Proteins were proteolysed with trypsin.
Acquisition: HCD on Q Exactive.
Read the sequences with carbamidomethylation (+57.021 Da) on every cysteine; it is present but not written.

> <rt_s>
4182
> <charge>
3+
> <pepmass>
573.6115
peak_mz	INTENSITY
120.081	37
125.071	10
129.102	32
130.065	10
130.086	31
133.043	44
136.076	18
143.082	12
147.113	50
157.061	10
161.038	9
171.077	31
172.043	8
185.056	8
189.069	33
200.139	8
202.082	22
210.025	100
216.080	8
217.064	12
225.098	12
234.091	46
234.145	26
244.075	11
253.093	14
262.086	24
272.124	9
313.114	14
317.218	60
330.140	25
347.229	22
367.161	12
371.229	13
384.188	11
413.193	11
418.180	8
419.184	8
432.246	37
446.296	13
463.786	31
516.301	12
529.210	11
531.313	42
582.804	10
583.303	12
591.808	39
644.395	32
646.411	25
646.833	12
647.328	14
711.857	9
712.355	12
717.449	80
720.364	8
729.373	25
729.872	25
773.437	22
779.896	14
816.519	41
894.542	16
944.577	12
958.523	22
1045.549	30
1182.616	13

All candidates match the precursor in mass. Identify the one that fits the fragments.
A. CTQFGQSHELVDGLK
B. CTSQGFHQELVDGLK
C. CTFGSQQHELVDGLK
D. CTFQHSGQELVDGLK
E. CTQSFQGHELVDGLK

Pick D, CTFQHSGQELVDGLK.

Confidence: very high
Explained peaks: y3 317.218, y1 147.113, a2 234.091, a1 133.043, y5 531.313, y11^2+ 591.808, y4 432.246, F immonium 120.081, y1-H2O 129.102, y6 644.395, y1-NH3 130.086, y10 1045.549, y13^2+ 13C 729.872, y13^2+ 729.373, b2 262.086, y9 958.523, y7 773.437, y12-NH3^2+ 647.328, y14^2+ 779.896, y11 1182.616, internal-HS 225.098, y11-H2O^2+ 13C 583.303, y12-H2O^2+ 646.833, internal-FQH 413.193, b9-H2O^2+ 529.210, b2-H2O 244.075, y11-H2O^2+ 582.804, internal-VDG 272.124, y13-H2O^2+ 720.364